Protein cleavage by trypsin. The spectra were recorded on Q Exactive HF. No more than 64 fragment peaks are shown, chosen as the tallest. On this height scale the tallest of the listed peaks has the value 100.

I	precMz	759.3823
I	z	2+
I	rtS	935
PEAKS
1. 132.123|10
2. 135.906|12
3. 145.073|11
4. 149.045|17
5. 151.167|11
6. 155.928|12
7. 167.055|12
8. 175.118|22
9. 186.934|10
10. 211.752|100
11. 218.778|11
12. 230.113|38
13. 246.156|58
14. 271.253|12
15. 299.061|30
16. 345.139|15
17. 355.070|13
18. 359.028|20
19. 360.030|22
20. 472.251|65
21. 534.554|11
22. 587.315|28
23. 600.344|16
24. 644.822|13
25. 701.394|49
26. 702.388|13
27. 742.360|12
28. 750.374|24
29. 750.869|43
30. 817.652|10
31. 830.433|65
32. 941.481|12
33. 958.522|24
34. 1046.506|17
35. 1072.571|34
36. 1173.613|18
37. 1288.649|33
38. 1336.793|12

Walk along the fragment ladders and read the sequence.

In neutral form, the 2+ precursor at m/z 759.3823 has a mass of 1516.750 Da.

y series, C-terminal end first, starting from the mass of water plus a proton (19.018):
y1 175.118: +156.100 = R
y2 246.156: +71.038 = A
y4 472.251: +226.095 = tentatively E + P, order unknown
y5 600.344: +128.093 = K
y6 701.394: +101.050 = T
y7 830.433: +129.039 = E
y8 958.522: +128.089 = K
y9 1072.571: +114.049 = N
y10 1173.613: +101.042 = T
y11 1288.649: +115.036 = D
How far from the last y ion to MH+? 229.11 = tentatively Q + T, order unknown

b ladder (N-terminus first), start = proton (1.007):
b2 230.113: +229.106 = tentatively Q + T, order unknown
b3 345.139: +115.026 = D
b(n) 1046.506: +701.367 = a gap that this step does not resolve

Combined: [229.106]DTNKETK[226.095]AR. These steps give only the mass of each gap.

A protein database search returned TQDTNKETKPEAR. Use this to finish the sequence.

229.106 = TQ (calculated 229.106)
226.095 = PE (calculated 226.095)
Whole peptide: calculated 1516.748 Da, measured 1516.750.

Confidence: 0.99
Ion assignments:
472.251 y4+
830.433 y7+
246.156 y2+
701.394 y6+
750.869 prec-NH3++
230.113 b2+
1072.571 y9+
1288.649 y11+
587.315 y10++
958.522 y8+
750.374 prec-H2O++
175.118 y1+
1173.613 y10+
1046.506 b9+
600.344 y5+
345.139 b3+
644.822 y11++